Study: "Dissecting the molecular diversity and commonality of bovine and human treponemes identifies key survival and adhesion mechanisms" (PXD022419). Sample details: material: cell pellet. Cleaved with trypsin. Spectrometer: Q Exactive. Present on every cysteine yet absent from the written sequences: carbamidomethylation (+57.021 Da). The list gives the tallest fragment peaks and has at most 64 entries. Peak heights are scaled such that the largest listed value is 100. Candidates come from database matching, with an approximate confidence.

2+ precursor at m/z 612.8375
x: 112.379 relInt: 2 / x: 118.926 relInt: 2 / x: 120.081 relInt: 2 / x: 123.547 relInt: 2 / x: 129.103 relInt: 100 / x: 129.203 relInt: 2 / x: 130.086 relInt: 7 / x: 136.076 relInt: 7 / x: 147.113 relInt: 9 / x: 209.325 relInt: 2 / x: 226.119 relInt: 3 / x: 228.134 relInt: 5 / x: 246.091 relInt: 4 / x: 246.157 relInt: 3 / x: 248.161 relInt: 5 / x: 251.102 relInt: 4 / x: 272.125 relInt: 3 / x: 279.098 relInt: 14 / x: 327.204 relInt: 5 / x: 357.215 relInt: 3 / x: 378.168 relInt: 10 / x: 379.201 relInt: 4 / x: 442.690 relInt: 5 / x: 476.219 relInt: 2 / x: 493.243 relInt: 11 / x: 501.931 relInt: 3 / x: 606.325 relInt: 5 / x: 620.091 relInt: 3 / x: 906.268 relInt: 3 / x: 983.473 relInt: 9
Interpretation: IKDYVINMTK
How sure: secure, 99%
Calculated mass: 1223.6584 Da
Error: +1.7 ppm
Bond coverage: 7 of 9
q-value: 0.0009
From protein: Protein translocase subunit SecD (secD, A0AA87NUB8)
Neutral mass: 1223.660 Da
Residues whose order the peaks leave open: I1-K2, Y4-V5
Fragment assignments: 147.113: y1; 248.161: y2; 379.201: y3; 493.243: y4; 606.325: y5; 983.473: y8; 357.215: b3; 129.103: y1-18; 130.086: y1-17; 476.219: y4-17; 327.204: int(VIN); 378.168: int(DYV); 136.076: imm(Y)